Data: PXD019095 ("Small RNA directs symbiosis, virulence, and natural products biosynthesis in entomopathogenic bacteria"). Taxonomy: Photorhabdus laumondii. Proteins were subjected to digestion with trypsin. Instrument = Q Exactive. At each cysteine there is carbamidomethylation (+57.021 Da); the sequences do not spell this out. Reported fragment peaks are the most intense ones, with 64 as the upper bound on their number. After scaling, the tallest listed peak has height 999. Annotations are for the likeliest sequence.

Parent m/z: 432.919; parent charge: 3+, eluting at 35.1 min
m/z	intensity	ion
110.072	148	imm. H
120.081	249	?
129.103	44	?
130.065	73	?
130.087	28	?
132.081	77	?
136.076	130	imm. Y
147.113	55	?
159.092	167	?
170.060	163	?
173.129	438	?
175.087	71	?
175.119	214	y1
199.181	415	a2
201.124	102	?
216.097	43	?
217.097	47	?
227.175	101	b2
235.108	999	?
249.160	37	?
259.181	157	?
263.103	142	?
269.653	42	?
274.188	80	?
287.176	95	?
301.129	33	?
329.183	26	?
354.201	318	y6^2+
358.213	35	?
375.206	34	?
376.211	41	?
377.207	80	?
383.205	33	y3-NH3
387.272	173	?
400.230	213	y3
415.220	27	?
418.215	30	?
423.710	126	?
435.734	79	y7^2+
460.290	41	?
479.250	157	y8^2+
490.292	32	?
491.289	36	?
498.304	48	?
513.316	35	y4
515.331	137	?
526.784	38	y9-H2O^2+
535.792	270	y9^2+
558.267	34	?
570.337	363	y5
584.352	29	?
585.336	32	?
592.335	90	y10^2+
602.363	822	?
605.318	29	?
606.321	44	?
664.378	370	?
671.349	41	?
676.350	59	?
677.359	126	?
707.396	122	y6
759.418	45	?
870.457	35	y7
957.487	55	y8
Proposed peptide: LLLSYHGIPQR
Probability: 99%
Molecular formula: C60H97N17O15
Bond coverage: 9 of 10
Protein: Ferrochelatase (hemH, Q7N0P6)
Neutral mass: 1295.735 Da
Order not fixed by the main ion series: P9-Q10